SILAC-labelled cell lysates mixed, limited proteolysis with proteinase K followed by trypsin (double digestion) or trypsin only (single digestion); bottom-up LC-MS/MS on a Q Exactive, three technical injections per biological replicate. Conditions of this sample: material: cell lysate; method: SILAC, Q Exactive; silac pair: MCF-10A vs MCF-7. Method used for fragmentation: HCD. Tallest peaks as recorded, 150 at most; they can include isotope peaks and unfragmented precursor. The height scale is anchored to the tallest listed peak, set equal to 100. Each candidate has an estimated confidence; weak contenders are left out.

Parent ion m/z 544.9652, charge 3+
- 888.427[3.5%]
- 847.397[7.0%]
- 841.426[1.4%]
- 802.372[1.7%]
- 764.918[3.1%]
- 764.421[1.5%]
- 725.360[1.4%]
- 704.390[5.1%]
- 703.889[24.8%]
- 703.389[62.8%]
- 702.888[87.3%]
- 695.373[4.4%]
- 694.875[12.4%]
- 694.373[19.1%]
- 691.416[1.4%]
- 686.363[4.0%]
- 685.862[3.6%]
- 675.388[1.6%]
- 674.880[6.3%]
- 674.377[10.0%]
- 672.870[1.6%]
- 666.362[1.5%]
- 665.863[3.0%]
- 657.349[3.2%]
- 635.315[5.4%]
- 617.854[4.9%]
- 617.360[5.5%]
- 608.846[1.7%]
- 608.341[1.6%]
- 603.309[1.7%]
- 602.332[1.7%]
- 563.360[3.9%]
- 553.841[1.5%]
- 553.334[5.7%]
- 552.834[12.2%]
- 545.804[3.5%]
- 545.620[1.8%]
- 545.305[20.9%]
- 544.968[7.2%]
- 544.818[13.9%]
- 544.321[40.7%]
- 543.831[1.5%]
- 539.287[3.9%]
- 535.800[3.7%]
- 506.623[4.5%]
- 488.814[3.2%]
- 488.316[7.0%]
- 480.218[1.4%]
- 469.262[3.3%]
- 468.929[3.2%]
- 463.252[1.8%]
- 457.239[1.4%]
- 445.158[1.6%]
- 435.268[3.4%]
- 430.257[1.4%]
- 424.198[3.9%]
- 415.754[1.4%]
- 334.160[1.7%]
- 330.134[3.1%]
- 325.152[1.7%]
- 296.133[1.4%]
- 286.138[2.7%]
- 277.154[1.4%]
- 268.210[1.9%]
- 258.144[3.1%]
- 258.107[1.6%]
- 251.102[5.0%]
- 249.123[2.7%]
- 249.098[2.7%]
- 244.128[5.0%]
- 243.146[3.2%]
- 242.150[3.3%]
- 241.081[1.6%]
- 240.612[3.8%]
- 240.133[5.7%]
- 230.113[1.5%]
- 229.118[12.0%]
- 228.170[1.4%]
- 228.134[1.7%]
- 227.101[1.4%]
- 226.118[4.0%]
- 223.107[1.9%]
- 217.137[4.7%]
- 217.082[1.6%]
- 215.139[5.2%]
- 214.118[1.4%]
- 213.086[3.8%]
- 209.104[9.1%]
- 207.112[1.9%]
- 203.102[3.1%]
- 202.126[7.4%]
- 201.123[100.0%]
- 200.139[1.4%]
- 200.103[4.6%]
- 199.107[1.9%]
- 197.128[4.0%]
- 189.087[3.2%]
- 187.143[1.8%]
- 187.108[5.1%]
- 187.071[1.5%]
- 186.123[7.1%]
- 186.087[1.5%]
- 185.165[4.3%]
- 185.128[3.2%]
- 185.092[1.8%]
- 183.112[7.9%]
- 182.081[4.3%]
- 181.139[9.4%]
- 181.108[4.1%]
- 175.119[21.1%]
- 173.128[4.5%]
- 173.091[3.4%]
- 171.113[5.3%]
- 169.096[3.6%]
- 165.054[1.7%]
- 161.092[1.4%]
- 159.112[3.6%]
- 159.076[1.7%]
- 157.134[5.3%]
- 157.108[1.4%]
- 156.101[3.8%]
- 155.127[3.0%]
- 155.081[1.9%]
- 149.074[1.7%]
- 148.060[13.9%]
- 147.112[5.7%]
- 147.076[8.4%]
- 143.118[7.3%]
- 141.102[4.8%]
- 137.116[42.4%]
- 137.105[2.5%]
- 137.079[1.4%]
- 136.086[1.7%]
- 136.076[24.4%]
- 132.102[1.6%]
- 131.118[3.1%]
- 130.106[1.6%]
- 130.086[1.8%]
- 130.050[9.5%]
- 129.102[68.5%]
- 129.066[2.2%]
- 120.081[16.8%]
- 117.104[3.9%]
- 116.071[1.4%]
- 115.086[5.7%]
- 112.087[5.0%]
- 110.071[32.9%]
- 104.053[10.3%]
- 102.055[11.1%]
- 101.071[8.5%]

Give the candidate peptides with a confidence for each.
1. DLGNEERKQKFLR | 99%

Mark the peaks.
101.07 (Imm-Q) | 102.06 (Imm-E) | 112.09 (Imm-R-NH3) | 120.08 (Imm-F) | 157.11 (y1-H2O) | 175.12 (y1) | 201.12 (a2) | 202.13 (a2 13C) | 229.12 (b2) | 258.14 (a3) | 286.14 (b3) | 435.27 (y3) | 468.93 (y11 3+) | 469.26 (y11 3+ 13C) | 488.32 (y7 2+) | 488.81 (y7 2+ 13C) | 506.62 (y12 3+) | 539.29 (precursor-NH3 3+) | 544.97 (precursor 3+) | 552.83 (y8 2+) | 553.33 (y8 2+ 13C) | 563.36 (y4) | 608.85 (y9-NH3 2+) | 617.36 (y9 2+) | 665.86 (y10-NH3 2+) | 666.36 (y10-NH3 2+ 13C) | 674.38 (y10 2+) | 674.88 (y10 2+ 13C) | 691.42 (y5) | 694.37 (y11-NH3 2+) | 694.88 (y11-NH3 2+ 13C) | 695.37 (y11-NH3 2+ 13C2) | 702.89 (y11 2+) | 703.39 (y11 2+ 13C) | 703.89 (y11 2+ 13C2) | 704.39 (y11 2+ 13C3)